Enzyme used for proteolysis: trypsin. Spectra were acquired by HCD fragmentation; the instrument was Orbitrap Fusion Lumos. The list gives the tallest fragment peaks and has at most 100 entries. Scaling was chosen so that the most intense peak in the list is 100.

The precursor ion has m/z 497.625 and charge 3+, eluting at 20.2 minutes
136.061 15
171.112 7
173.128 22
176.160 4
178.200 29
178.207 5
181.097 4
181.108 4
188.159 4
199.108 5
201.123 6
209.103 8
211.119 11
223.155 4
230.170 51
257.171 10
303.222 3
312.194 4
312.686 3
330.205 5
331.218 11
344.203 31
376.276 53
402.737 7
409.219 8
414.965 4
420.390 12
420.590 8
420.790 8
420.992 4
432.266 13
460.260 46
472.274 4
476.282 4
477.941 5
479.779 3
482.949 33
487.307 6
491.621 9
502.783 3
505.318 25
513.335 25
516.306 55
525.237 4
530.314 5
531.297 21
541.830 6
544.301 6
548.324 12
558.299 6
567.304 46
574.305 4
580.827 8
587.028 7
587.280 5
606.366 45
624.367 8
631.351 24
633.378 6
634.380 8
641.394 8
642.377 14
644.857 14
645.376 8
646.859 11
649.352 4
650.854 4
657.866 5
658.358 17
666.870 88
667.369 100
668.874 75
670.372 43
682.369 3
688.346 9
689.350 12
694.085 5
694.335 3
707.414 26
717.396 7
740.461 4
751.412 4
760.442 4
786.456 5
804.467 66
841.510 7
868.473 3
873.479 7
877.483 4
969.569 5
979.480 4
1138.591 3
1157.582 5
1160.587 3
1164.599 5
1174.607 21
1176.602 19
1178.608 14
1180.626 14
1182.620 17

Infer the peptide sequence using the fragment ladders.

The uncharged mass of the precursor at m/z 497.625 (3+) is 1489.853 Da.

y series, C-terminal end first, starting from the mass of water plus a proton (19.018):
y1 376.276: +357.258 = K(+229.16)
y2 505.318: +129.042 = E
y3 606.366: +101.048 = T
y4 707.414: +101.048 = T
y5 804.467: +97.053 = P
Taking the last y ion from MH+ leaves 686.39 = unidentified residues

Start at 1.007 (a proton) and follow the b series from the N-terminus:
b1 331.218: +330.211 = T with the terminal +229.16
b2 460.260: +129.042 = E
b3 531.297: +71.037 = A

Given the precursor mass, the b ion at 531.297 and the y ion at 804.467 break bonds that are 156.10 apart: R

The matching peptide is (tmt)-TEARPTTEK(tmt); 1489.851 Da is its calculated mass.

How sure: 99%
Assignments: cleaved tag 230.170, a1 303.222, b1 331.218, b4++ 344.203, y1 376.276, y5++ 402.737, a2 432.266, b2 460.260, y6-NH3++ 472.274, y2-H2O 487.307, precursor-H2O+++ 491.621, y2 505.318, y7++ 516.306, b3 531.297, b8++ 558.299, y8++ 580.827, y3 606.366, b4-NH3 670.372, y4 707.414, y5-H2O 786.456, y5 804.467, b6-NH3 868.473